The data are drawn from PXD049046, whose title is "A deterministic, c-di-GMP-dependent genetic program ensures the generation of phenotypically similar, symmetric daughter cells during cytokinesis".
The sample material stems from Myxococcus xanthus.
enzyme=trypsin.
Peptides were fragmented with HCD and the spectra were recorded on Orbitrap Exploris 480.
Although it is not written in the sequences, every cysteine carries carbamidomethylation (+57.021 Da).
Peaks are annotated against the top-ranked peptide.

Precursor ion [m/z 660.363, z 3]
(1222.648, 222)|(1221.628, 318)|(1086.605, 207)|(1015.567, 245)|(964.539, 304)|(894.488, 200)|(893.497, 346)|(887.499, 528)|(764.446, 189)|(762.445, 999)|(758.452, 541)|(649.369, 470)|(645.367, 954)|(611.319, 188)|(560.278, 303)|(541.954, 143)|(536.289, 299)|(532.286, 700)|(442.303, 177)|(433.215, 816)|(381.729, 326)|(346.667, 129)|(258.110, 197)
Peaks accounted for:
y4: 433.215
y5 +V: 532.286
y6 +I: 645.367
y7 +I: 758.452
y8 +E: 887.499
y9 +Q: 1015.567
y10 +A: 1086.605
b5: 536.289
b6 +L: 649.369
b7 +L: 762.445
b7²⁺: 381.729
b8 +M: 893.497
b9 +A: 964.539
b11 +QE: 1221.628
b11²⁺: 611.319
b17-NH3²⁺: 894.488
int(QE): 258.110
Interpretation: HAVDILLMAQEIIVGNSR
ID confidence: secure
Also possible: nothing close
Modifications: none
Elemental formula: C86H147N25O26S
Calculated monoisotopic mass: 1978.0670 Da
Bonds covered: 10 of 17
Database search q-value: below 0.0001